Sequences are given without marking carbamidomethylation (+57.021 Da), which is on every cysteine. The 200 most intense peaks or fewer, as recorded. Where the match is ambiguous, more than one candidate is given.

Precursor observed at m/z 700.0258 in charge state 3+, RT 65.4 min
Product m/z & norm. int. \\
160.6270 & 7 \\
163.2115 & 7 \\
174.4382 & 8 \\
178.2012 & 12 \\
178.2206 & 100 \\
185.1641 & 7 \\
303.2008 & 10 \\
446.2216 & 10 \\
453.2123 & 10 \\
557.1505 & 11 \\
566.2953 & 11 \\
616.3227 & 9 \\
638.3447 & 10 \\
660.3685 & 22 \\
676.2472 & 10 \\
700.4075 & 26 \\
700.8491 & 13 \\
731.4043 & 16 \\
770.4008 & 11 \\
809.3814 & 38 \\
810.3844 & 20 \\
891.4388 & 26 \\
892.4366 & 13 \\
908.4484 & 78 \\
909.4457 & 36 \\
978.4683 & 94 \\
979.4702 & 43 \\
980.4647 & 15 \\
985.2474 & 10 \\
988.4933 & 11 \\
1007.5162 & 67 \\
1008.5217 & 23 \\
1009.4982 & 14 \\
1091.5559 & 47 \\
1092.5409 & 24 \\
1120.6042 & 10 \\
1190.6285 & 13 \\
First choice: DLSHIGDAVVISCAK[+114.0429]DGVK [0.99]
Mods: a diglycine remnant of ubiquitin on K15; Calculated monoisotopic mass: 2097.0525 Da; Precursor error: +1.5 ppm; Cleavages seen: 10 of 18; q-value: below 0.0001; Protein: Proliferating cell nuclear antigen (PCNA, P12004); Position in protein: 150-168
Peak assignments: 303.2008 y3 +GVK, 660.3685 y5 +K[+114.0429]D, 731.4043 y6 +A, 891.4388 y7 +C, 446.2216 y7++, 978.4683 y8 +S, 1091.5559 y9 +I, 1190.6285 y10 +V, 453.2123 b4, 566.2953 b5 +I, 809.3814 b8 +GDA, 908.4484 b9 +V, 1007.5162 b10 +V, 1120.6042 b11 +I, 810.3844 b8 iso1, 892.4366 y7 iso1, 909.4457 b9 iso1, 979.4702 y8 iso1, 1008.5217 b10 iso1

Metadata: The sample was obtained from Homo sapiens. Experimental condition: strain: HEK293T; material: cells; genotype: mysterin ATPase mutant (K2426A/K2775A) overexpression; extract: K-ε-GG ubiquitin remnant peptide enrichment. Digestion protease: trypsin. Acquisition details: instrument Orbitrap Fusion Lumos, fragmentation HCD.